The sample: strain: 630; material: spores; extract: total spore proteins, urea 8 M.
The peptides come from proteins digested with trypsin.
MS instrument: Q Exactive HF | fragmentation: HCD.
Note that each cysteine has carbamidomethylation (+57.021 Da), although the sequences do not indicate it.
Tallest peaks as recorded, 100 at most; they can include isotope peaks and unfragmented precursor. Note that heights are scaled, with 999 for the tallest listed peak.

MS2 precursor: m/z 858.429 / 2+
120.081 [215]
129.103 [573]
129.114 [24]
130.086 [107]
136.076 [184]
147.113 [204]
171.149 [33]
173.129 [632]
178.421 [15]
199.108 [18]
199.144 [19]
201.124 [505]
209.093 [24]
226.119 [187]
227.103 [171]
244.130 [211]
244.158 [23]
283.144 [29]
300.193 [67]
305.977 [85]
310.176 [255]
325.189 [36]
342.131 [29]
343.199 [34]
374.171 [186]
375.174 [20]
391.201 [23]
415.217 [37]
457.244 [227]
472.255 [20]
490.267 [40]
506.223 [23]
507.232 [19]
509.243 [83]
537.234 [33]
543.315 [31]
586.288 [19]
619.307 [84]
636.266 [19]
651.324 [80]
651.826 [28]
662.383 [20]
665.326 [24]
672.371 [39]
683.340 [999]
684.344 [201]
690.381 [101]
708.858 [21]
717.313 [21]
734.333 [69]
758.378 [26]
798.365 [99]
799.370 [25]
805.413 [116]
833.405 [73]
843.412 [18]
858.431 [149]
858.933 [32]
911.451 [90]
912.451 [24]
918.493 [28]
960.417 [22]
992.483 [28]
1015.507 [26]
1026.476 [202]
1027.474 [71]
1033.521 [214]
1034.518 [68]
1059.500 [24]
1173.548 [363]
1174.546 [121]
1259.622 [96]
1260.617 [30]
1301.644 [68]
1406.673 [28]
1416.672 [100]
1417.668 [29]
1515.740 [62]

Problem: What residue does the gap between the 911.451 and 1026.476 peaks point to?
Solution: The distance between the peaks is 115.025, which fits the residue mass of aspartate (D), 115.027.

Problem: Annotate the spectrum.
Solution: immonium F = 120.08, y1-H2O = 129.10, y1-NH3 = 130.09, immonium Y = 136.08, y1 = 147.11, a2 = 173.13, internal PE-CO = 199.11, b2 = 201.12, internal PE-H2O = 209.09, internal PE = 227.10, internal DK = 244.13, b3 = 300.19, y2 = 310.18, internal DPE = 342.13, internal VDK = 343.20, internal PEF = 374.17, internal PEF isotope = 375.17, internal DKF = 391.20, b4 = 415.22, y3 = 457.24, internal VDKF = 490.27, internal DKFD = 506.22, internal PEFY = 537.23, b5 = 543.32, y4 = 586.29, y10²⁺ = 651.32, y10²⁺ isotope = 651.83, a6 = 662.38, y5-H2O = 665.33, b6-H2O = 672.37, y5 = 683.34, y5 isotope = 684.34, b6 = 690.38, y12²⁺ = 758.38, y6 = 798.37, y6 isotope = 799.37, b7 = 805.41, parent²⁺ = 858.43, parent²⁺ isotope = 858.93, y7 = 911.45, y7 isotope = 912.45, b8 = 918.49, b9-H2O = 1015.51, y8 = 1026.48, y8 isotope = 1027.47, b9 = 1033.52, b9 isotope = 1034.52, y9 = 1173.55, y9 isotope = 1174.55, b11 = 1259.62, b11 isotope = 1260.62, y10 = 1301.64, b12 = 1406.67, y11 = 1416.67, y11 isotope = 1417.67, y12 = 1515.74

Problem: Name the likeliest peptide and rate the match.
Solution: SIVDKFDIDPEFYK
Reliability: 99%

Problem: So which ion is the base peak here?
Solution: The identity of the m/z 683.340 peak is y5: the last 5 residues (PEFYK), charge 1+.

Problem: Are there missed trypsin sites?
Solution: Count: 1. Location: after K5.

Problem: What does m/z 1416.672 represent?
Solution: m/z 1416.672 is y11: the last 11 residues (DKFDIDPEFYK), charge 1+.